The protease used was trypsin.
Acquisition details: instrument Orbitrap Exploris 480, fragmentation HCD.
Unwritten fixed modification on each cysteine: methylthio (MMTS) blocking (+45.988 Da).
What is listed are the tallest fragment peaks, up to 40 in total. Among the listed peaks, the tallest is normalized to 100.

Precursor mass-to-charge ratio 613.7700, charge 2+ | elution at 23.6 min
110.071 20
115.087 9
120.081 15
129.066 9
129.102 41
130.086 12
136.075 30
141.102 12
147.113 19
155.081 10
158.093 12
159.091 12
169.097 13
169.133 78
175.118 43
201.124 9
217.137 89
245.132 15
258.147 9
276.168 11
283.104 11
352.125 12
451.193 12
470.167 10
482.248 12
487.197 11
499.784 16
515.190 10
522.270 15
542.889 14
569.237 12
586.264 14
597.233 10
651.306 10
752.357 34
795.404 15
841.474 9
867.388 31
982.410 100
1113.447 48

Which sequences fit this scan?
- IMDDTEAFER (prob. 99%)

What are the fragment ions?
120.081 = Imm-F, 158.093 = y1-NH3, 175.118 = y1, 217.137 = a2, 245.132 = b2, 522.270 = y4, 651.306 = y5, 752.357 = y6, 867.388 = y7, 982.410 = y8, 1113.447 = y9

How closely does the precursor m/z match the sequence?
Taking 613.7715 as the calculated m/z, the error equals -2.5 ppm.

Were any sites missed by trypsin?
Count: 0.

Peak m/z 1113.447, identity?
m/z 1113.447: y9, the last 9 residues (MDDTEAFER), charge 1+.

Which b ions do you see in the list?
b2.